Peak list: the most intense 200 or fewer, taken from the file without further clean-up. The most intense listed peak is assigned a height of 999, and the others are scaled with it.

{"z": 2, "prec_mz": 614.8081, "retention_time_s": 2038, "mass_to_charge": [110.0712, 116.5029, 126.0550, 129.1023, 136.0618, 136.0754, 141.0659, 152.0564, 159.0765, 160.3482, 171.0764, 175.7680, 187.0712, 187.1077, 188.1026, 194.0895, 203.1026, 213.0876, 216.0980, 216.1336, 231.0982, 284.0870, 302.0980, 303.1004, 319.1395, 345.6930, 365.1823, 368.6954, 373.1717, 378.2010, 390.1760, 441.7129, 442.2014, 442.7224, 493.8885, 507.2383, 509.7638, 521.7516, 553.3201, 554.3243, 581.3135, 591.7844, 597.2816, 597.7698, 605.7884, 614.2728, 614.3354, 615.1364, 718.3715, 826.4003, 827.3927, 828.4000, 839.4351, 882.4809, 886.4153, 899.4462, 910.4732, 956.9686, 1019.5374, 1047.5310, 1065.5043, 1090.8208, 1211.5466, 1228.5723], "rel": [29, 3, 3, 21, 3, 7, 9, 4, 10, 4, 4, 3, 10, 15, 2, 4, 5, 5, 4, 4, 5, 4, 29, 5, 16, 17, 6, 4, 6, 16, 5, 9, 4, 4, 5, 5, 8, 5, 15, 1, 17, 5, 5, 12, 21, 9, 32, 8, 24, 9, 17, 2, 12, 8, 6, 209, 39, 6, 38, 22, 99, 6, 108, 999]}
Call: LTDPRGAQAHY
Confidence in the match: 0.90
Not ruled out: none
Mass error: +1.6 ppm | Matched intensity: 19% | Cleavages seen: 4 of 10 | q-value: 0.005 | From protein: Protein spire homolog 2 (SPIRE2, Q8WWL2) | Location: 179-189 | Taxon: Homo sapiens
Interpreted peaks:
899.45  y8
910.47  b9
1019.54  a10
110.07  imm(H)
1047.53  b10
319.14  y2
839.44  b8
441.71  y8-NH3++
882.48  a9
136.08  imm(Y)
390.18  y3

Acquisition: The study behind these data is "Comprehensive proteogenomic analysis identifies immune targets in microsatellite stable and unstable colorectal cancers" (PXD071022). Source species: Homo sapiens. The sample: material: primary tumor tissue (rectum); clinical group: rectum adenocarcinoma; extract: HLA class I peptides (W6/32 immunoprecipitation). These are peptides measured without any protease digest. Analysis was carried out on Orbitrap Ascend.